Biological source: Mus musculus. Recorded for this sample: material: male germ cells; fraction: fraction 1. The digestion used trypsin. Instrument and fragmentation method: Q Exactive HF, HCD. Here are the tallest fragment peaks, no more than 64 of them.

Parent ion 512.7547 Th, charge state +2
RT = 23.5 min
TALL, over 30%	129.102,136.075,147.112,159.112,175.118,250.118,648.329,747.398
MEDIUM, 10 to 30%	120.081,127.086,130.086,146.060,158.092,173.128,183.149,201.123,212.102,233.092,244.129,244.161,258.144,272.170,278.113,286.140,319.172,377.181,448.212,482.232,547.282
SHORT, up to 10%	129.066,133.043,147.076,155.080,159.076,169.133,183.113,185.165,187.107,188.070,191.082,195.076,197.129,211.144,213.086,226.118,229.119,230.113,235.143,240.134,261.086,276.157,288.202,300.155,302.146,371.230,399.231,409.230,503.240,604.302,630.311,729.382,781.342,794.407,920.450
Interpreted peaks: 175.118 -> y1 | 319.172 -> y3 | 448.212 -> y4 | 547.282 -> y5 | 648.329 -> y6 | 747.398 -> y7 | 278.113 -> b2 | 377.181 -> b3 | 158.092 -> y1-NH3 | 302.146 -> y3-NH3 | 729.382 -> y7-H2O | 261.086 -> b2-NH3 | 250.118 -> a2 | 173.128 -> internal VT-CO | 183.113 -> internal VT-H2O | 201.123 -> internal VT | 229.119 -> internal VE | 136.075 -> Imm-Y
Suggested sequence: NYVTVESGR
Match confidence: very strong
Alternative assignments: none found
Molecular formula: C43H69N13O16
Share of listed intensity explained: 48%
Cleavages seen: 6 of 8
Protein: DNA topoisomerase 3-beta-1 (Top3b, Q9Z321)
Residues: 525-533
Protein's organism: Mus musculus